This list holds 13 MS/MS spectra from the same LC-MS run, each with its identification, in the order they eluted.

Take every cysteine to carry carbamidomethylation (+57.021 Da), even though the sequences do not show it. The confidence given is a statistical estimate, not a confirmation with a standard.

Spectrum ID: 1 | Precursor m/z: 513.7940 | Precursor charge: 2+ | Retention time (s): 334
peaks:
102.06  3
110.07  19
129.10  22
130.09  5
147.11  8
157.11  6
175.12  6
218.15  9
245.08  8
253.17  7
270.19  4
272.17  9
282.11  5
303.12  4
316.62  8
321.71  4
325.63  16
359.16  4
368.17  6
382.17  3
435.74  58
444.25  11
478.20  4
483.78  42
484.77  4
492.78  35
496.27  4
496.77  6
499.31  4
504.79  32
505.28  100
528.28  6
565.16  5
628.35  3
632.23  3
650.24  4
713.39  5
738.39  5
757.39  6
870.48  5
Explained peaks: 175.12 y1 +R, 272.17 y2 +P, 499.31 y4 +AR, 628.35 y5 +E, 757.39 y6 +E, 270.19 b2 +LR, 528.28 b4 +EE, 157.11 y1-H2O, 253.17 b2-NH3, 738.39 b6-NH3, 504.79 prec-H2O^2+, 505.28 prec-NH3^2+, 102.06 immonium E
Rank 1: LREEARPR [high]
Chemical formula: C42H75N17O13
Calculated monoisotopic mass: 1025.5730 Da
Precursor error: +0.4 ppm
Species: Homo sapiens

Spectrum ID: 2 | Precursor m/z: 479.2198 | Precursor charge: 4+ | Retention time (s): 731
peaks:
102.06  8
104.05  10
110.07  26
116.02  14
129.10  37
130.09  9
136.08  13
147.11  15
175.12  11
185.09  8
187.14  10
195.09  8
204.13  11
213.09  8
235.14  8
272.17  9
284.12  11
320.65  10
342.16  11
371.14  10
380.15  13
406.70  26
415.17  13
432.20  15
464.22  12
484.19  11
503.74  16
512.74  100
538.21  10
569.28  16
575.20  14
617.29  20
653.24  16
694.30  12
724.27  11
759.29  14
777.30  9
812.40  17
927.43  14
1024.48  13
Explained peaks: 147.11 y1 +K, 204.13 y2 +G, 812.40 y7, 406.70 y7^2+, 927.43 y8 +D, 464.22 y8^2+, 1024.48 y9 +P, 512.74 y9^2+, 342.16 y9^3+, 569.28 y10^2+ +L, 195.09 b2 +HG, 415.17 b4 +YG, 575.20 b5 +C, 777.30 b7 +TT, 129.10 y1-H2O, 130.09 y1-NH3, 503.74 y9-H2O^2+, 759.29 b7-H2O, 380.15 b7-H2O^2+, 185.09 internal PD-CO, 213.09 internal PD, 102.06 immonium E, 110.07 immonium H, 136.08 immonium Y
Rank 1: HGYGCTTLPDGHREEGK [high]
Chemical formula: C79H120N26O28S
Calculated monoisotopic mass: 1912.8486 Da
Precursor error: +0.8 ppm
Species: Homo sapiens

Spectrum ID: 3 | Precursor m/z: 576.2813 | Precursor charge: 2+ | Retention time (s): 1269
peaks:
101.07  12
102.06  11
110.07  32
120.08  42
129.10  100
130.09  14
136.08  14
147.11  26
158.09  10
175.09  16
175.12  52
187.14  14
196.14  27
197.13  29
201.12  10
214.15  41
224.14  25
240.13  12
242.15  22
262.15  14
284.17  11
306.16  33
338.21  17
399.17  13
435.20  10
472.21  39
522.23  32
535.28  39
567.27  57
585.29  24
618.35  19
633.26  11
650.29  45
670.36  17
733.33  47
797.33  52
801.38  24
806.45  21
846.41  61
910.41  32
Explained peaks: 175.12 y1 +R, 306.16 y2 +M, 435.20 y3 +E, 522.23 y4 +S, 650.29 y5 +Q, 797.33 y6 +M(+15.99), 399.17 y6^2+, 910.41 y7 +I, 242.15 b2 +QL, 158.09 y1-NH3, 633.26 y5-NH3, 733.33 y6-CH4SO, 846.41 y7-CH4SO, 224.14 b2-H2O, 338.21 b3-NH3, 101.07 a1, 214.15 a2, 567.27 prec-H2O^2+, 102.06 immonium E
Rank 1: QLIM(+15.99)QSEMR [high]
Chemical formula: C46H82N14O16S2
Calculated monoisotopic mass: 1150.5475 Da
Precursor error: +0.5 ppm
Species: Homo sapiens

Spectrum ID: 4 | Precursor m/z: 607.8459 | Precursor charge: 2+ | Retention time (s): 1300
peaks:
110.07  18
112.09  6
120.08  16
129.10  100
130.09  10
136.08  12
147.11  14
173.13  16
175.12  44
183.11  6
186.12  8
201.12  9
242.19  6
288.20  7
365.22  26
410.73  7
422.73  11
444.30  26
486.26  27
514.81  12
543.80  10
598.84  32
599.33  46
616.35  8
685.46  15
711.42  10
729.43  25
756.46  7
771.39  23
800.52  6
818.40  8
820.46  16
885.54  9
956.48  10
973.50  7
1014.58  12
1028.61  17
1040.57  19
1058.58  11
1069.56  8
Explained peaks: 175.12 y1 +R, 444.30 y3 +LR, 616.35 y5 +GD, 729.43 y6 +L, 365.22 y6^2+, 422.73 y7^2+ +D, 973.50 y8 +E, 543.80 y9^2+ +L, 242.19 b2 +KL, 486.26 b4 +ED, 599.33 b5 +L, 771.39 b7 +GD, 1040.57 b9 +LR, 711.42 y6-H2O, 956.48 y8-NH3, 1069.56 y9-NH3, 598.84 prec-H2O^2+, 112.09 immonium R-NH3
Rank 1: KLEDLGDLRR [high]
Chemical formula: C51H91N17O17
Calculated monoisotopic mass: 1213.6779 Da
Precursor error: -0.5 ppm
Species: Homo sapiens

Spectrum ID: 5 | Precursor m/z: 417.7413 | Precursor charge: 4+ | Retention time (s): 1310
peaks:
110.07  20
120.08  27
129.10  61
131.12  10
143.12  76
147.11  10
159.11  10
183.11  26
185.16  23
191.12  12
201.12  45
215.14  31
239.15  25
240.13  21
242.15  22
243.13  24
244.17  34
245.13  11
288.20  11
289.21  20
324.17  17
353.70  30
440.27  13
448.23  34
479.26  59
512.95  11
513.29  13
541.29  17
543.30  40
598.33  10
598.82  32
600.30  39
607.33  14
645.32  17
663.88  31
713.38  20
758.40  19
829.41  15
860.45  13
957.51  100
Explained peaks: 147.11 y1 +K, 440.27 y3 +HR, 600.30 y4 +C, 713.38 y5 +I, 860.45 y6 +F, 957.51 y7 +P, 479.26 y7^2+, 543.30 y8^2+ +K, 607.33 y9^2+ +Q, 663.88 y10^2+ +L, 243.13 b2 +IE, 129.10 y1-H2O, 598.82 y9-NH3^2+, 215.14 a2, 242.15 internal LQ, 245.13 internal PF, 110.07 immonium H, 120.08 immonium F
Rank 1: IEVLQKPFICHRK [high]
Chemical formula: C76H126N22O18S
Calculated monoisotopic mass: 1666.9341 Da
Precursor error: +1.2 ppm
Species: Homo sapiens

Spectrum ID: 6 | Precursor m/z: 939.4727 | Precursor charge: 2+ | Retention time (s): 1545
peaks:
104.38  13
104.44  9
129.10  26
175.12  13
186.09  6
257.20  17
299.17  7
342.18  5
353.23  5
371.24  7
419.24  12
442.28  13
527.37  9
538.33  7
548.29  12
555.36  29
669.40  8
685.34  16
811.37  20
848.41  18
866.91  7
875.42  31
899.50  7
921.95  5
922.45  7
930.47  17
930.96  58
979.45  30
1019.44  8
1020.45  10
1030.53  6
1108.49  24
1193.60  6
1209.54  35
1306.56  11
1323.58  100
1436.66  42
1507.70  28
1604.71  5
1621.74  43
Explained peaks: 175.12 y1 +R, 419.24 y3 +IM, 548.29 y4 +E, 685.34 y5 +H, 848.41 y6 +Y, 979.45 y7 +M, 1108.49 y8 +E, 1209.54 y9 +T, 1323.58 y10 +N, 1436.66 y11 +I, 1507.70 y12 +A, 1621.74 y13 +N, 811.37 y13^2+, 875.42 y14^2+ +K, 257.20 b2 +KK, 371.24 b3 +N, 442.28 b4 +A, 555.36 b5 +I, 669.40 b6 +N, 899.50 b8 +TE, 1030.53 b9 +M, 1193.60 b10 +Y, 1306.56 y10-NH3, 1604.71 y13-NH3, 866.91 y14-NH3^2+, 353.23 b3-H2O, 538.33 b5-NH3, 527.37 a5, 930.47 prec-H2O^2+, 930.96 prec-NH3^2+, 186.09 internal NA, 299.17 internal NAI
Rank 1: KKNAINTEMYHEIMR [high]
Chemical formula: C80H132N24O24S2
Calculated monoisotopic mass: 1876.9288 Da
Precursor error: +1.1 ppm
Species: Homo sapiens

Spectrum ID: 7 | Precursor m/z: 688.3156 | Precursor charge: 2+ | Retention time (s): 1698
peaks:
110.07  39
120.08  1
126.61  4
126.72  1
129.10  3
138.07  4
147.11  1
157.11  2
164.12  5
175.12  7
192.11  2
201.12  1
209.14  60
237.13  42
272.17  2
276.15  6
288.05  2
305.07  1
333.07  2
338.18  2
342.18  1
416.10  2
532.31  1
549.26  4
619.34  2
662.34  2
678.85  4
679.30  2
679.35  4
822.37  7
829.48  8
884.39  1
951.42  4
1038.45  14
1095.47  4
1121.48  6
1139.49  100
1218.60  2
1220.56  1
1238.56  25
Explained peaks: 175.12 y1 +R, 549.26 y4 +GWM, 662.34 y5 +L, 822.37 y6 +C, 951.42 y7 +E, 1038.45 y8 +S, 1139.49 y9 +T, 1238.56 y10 +V, 237.13 b2 +HV, 338.18 b3 +T, 884.39 b8, 157.11 y1-H2O, 1121.48 y9-H2O, 1220.56 y10-H2O, 209.14 a2, 679.30 prec-H2O^2+, 201.12 internal VT, 110.07 immonium H
Rank 1: HVTSECLGWMR [high]
Chemical formula: C58H90N18O17S2
Calculated monoisotopic mass: 1374.6173 Da
Precursor error: -0.5 ppm
Species: Homo sapiens

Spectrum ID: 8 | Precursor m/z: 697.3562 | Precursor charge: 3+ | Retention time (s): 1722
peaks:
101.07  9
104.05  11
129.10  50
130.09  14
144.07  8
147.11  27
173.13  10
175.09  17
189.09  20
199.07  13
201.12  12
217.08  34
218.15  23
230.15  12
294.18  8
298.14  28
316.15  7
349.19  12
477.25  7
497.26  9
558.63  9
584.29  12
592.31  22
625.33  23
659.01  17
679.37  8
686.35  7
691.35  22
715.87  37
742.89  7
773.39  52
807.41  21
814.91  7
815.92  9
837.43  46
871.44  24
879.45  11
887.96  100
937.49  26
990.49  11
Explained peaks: 147.11 y1 +K, 218.15 y2 +A, 349.19 y3 +M, 477.25 y4 +Q, 990.49 y9, 715.87 y13^2+, 773.39 y14^2+ +D, 837.43 y15^2+ +K, 887.96 y16^2+ +T, 592.31 y16^3+, 937.49 y17^2+ +V, 625.33 y17^3+, 659.01 y18^3+ +T, 217.08 b2 +DT, 316.15 b3 +V, 686.35 b13^2+, 742.89 b14^2+ +L, 807.41 b15^2+ +E, 871.44 b16^2+ +Q, 129.10 y1-H2O, 130.09 y1-NH3, 201.12 y2-NH3, 879.45 y16-NH3^2+, 199.07 b2-H2O, 298.14 b3-H2O, 189.09 a2, 691.35 prec-H2O^3+, 230.15 internal TK, 101.07 immonium Q, 104.05 immonium M
Rank 1: DTVTKDNGIRPSSLEQMAK [high]
Chemical formula: C86H148N26O32S
Calculated monoisotopic mass: 2089.0474 Da
Precursor error: -0.3 ppm
Species: Homo sapiens

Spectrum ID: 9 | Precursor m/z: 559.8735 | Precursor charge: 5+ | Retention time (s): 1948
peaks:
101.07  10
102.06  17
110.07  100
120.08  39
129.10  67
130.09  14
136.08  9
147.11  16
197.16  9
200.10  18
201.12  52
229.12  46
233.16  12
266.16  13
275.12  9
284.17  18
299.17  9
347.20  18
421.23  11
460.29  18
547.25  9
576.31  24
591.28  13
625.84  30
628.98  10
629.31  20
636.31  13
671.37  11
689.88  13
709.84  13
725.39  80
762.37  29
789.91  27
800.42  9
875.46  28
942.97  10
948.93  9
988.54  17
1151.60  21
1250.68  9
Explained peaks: 147.11 y1 +K, 284.17 y2 +H, 421.23 y3 +H, 671.37 y5 +HL, 800.42 y6 +E, 636.31 y11^2+, 709.84 y12^2+ +F, 948.93 b16^2+, 129.10 y1-H2O, 130.09 y1-NH3, 266.16 y2-H2O, 102.06 immonium E, 110.07 immonium H, 120.08 immonium F, 136.08 immonium Y
Rank 1: KLFEENKGMYHFDADAVEHLHHK [fairly high]
Chemical formula: C126H183N35O36S
Calculated monoisotopic mass: 2794.3286 Da
Precursor error: +0.9 ppm
Species: Homo sapiens
Probably mixed in: VEAQVYILSKEEGGR, 3+, precursor 559.97. Ions: 229.12 b2, 547.25 y5, 762.37 y7, 875.46 y8, 988.54 y9, 1151.60 y10, 1250.68 y11

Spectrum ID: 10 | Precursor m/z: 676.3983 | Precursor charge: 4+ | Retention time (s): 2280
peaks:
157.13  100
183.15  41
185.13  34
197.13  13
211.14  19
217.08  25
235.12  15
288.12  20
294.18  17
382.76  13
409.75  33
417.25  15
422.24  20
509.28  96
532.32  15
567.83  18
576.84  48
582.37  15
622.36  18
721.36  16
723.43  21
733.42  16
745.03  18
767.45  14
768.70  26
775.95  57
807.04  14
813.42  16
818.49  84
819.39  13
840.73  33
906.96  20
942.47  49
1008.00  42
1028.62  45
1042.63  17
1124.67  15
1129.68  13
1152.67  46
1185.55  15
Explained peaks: 509.28 y4, 622.36 y5 +I, 818.49 y7 +PV, 409.75 y7^2+, 1028.62 y9 +PL, 1129.68 y10 +T, 775.95 y14^2+, 582.37 b5, 1152.67 b11, 576.84 b11^2+, 417.25 b12^3+ +P, 723.43 b14^2+ +PV, 767.45 y14-NH3^2+, 532.32 b10-H2O^2+, 567.83 b11-H2O^2+, 1124.67 a11, 183.15 internal PI-CO, 197.13 internal PV, 211.14 internal PI, 235.12 internal PH, 294.18 internal PPV, 422.24 internal PPVQ
Rank 1: SKRPIPISTTAPPVQTPLPVIPHQK [fairly high]
Chemical formula: C124H208N34O33
Calculated monoisotopic mass: 2701.5643 Da
Precursor error: -0.1 ppm
Species: Homo sapiens

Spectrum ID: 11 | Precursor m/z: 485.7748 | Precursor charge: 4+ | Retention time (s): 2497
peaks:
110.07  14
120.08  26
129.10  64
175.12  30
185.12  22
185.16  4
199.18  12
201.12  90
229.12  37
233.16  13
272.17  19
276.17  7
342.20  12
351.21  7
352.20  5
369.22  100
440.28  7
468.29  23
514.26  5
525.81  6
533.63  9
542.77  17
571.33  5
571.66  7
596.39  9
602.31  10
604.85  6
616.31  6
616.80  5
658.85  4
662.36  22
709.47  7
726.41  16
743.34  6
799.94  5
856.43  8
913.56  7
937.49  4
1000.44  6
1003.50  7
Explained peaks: 175.12 y1 +R, 272.17 y2 +P, 369.22 y3 +P, 185.12 y3^2+, 468.29 y4 +V, 596.39 y5 +K, 709.47 y6 +L, 913.56 y8 +GF, 525.81 y9^2+ +H, 604.85 y11^2+ +SA, 662.36 y12^2+ +D, 726.41 y13^2+ +K, 799.94 y14^2+ +F, 533.63 y14^3+, 571.33 y15^3+ +L, 229.12 b2 +DL, 342.20 b3 +L, 514.26 b9^2+, 542.77 b10^2+ +G, 616.31 b11^2+ +F, 351.21 y3-H2O, 352.20 y3-NH3, 201.12 a2, 276.17 internal FK, 110.07 immonium H, 120.08 immonium F, 571.66 y15^3+ M+1
Rank 1: DLLFKDSAHGFLKVPPR [high]
Chemical formula: C91H142N24O23
Calculated monoisotopic mass: 1939.0680 Da
Precursor error: +1.1 ppm
Species: Homo sapiens

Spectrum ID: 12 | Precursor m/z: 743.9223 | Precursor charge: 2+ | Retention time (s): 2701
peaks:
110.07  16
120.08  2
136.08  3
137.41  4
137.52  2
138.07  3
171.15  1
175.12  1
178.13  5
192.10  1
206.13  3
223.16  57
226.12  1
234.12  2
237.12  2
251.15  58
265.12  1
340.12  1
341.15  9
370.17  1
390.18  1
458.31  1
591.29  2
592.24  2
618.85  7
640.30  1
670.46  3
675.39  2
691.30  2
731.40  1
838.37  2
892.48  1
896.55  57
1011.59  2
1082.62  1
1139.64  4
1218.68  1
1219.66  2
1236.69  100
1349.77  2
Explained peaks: 175.12 y1 +R, 458.31 y4 +LLG, 670.46 y6 +LV, 896.55 y8 +PE, 1011.59 y9 +D, 1082.62 y10 +A, 1139.64 y11 +G, 1236.69 y12 +P, 618.85 y12^2+, 1349.77 y13 +L, 675.39 y13^2+, 251.15 b2 +HL, 591.29 b6, 1218.68 y12-H2O, 1219.66 y12-NH3, 223.16 a2, 226.12 internal PGA, 341.15 internal PGAD, 110.07 immonium H
Rank 1: HLPGADPELVLLGR [high]
Chemical formula: C67H111N19O19
Calculated monoisotopic mass: 1485.8304 Da
Precursor error: -0.2 ppm
Species: Homo sapiens

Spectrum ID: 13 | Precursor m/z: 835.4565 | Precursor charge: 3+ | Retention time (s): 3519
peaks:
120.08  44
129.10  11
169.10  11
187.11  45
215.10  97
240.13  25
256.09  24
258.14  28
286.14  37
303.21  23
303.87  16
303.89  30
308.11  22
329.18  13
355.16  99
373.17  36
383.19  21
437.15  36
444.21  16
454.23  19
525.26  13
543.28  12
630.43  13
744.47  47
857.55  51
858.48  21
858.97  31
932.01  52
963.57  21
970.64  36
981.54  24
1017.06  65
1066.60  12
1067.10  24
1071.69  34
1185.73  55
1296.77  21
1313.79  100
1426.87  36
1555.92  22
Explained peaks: 303.21 y2 +RK, 630.43 y5 +TLI, 744.47 y6 +N, 857.55 y7 +I, 970.64 y8 +L, 1071.69 y9 +T, 1185.73 y10 +N, 1313.79 y11 +Q, 1426.87 y12 +I, 1555.92 y13 +E, 858.48 y14^2+ +C, 932.01 y15^2+ +F, 981.54 y16^2+ +V, 1017.06 y17^2+ +A, 1066.60 y18^2+ +V, 215.10 b2 +VD, 286.14 b3 +A, 373.17 b4 +S, 543.28 b6 +VA, 129.10 y1-H2O, 1296.77 y11-NH3, 355.16 b4-H2O, 454.23 b5-H2O, 525.26 b6-H2O, 187.11 a2, 258.14 a3, 308.11 internal FC, 329.18 internal NTL, 437.15 internal FCE, 120.08 immonium F, 858.97 y14^2+ M+1, 1067.10 y18^2+ M+1
Rank 1: VDASVAVFCEIQNTLINTLIRK [high]
Chemical formula: C110H186N30O34S
Calculated monoisotopic mass: 2503.3468 Da
Precursor error: +0.3 ppm
Species: Homo sapiens

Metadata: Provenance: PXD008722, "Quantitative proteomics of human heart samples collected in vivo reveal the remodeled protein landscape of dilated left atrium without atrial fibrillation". Species sampled: Homo sapiens. Experimental condition: material: right atrium biopsy; clinical group: mitral valve regurgitation; fraction: 6. Digestion: trypsin. The fragmentation method was HCD, and the measurements were made on Q Exactive.